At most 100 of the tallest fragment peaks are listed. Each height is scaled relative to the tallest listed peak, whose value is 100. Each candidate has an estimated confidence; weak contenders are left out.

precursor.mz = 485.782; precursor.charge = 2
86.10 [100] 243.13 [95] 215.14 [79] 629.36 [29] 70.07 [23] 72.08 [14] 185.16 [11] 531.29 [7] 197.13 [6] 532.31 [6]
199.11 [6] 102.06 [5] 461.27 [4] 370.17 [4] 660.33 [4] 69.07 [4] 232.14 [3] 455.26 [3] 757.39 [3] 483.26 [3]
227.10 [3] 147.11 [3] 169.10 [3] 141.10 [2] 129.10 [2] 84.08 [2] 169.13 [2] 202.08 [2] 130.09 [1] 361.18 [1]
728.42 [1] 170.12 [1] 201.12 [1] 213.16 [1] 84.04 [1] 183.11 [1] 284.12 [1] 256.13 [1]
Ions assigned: y1 +K (147.11), y4 +SNI (461.27), y5 +A (532.31), y6 +P (629.36), y7 +V (728.42), b2 +IE (243.13), y1-H2O (129.10), y1-NH3 (130.09), a2 (215.14), internal-PA-CO (141.10), internal-PA (169.10), internal-VP-CO (169.13), internal-VP (197.13), internal-SN (202.08), internal-PAS (256.13), internal-PASN (370.17), internal-PASNI (483.26), imm. P (70.07), imm. V (72.08), imm. E-H2O (84.04), imm. K-NH3 (84.08), imm. L/I (86.10), imm. E (102.06)
First choice: IEVPASNIK
Confidence: almost certain
Modifications: none; Calculated monoisotopic mass: 969.5495 Da; Matched intensity: 88%; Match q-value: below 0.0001; Source protein: Small ribosomal subunit protein uS8 (rpsH, A0A0B6ACC3); Protein's organism: Priestia megaterium; Measured neutral mass: 969.549 Da
Likely also present: LVPEGIEGR [z=2] - b2 (213.16), y2 (232.14), y3 (361.18), y5 (531.29), y6 (660.33), y7 (757.39)

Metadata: Taxonomy: Priestia megaterium NBRC 15308 = ATCC 14581. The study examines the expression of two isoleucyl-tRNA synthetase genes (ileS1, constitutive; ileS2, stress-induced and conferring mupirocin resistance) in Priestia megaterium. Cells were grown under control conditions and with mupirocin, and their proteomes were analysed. Recorded for this sample: strain: NBRC 15308 (ATCC 14581). Enzyme used for proteolysis: trypsin. Acquisition instrument: Q Exactive.